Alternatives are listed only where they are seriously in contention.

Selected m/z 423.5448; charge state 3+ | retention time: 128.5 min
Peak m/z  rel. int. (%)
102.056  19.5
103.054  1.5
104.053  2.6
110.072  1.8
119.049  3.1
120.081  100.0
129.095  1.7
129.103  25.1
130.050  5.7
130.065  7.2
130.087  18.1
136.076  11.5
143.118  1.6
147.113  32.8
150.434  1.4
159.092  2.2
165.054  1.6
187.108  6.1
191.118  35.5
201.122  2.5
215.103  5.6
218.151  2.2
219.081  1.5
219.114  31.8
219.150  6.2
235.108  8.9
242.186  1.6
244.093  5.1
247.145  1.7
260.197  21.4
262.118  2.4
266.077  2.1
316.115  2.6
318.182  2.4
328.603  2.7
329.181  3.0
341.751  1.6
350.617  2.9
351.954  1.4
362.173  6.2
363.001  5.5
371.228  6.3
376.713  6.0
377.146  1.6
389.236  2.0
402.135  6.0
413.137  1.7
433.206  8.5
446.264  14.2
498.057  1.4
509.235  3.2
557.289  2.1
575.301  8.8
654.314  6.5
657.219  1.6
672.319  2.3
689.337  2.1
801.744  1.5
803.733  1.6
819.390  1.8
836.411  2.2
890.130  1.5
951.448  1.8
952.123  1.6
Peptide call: AFVDFNEGEIK
Estimated probability: 99%
Runners-up: none close
Modifications: none
Calculated mass: 1267.6085 Da
Precursor mass error: +3.2 ppm
Share of listed intensity explained: 78%
Bonds covered: 9 of 10
Taxon: Homo sapiens
Residues the ladder does not order: A1-F2
Fragment ions: 120.081 (Imm-F), 191.118 (a2), 147.113 (y1), 219.114 (b2), 129.103 (y1-H2O), 260.197 (y2), 102.056 (Imm-E), 130.087 (y1-NH3), 446.264 (y4), 575.301 (y5), 433.206 (b4), 371.228 (y3-H2O), 362.173 (int FVD), 219.150 (int FV-CO), 187.108 (int VD-CO), 215.103 (int VD), 244.093 (int NE), 316.115 (int EGE), 318.182 (b3), 262.118 (int FN), 672.319 (y6-NH3), 836.411 (y7), 557.289 (y5-H2O), 689.337 (y6), 389.236 (y3), 819.390 (y7-NH3), 951.448 (y8), 247.145 (int FV), 377.146 (int DFN), 242.186 (y2-H2O)

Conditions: Sample organism: Homo sapiens. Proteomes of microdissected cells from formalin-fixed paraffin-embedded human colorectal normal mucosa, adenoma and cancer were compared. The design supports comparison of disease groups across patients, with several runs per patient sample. Proteins were proteolysed with trypsin. MS2 fragmentation method: HCD.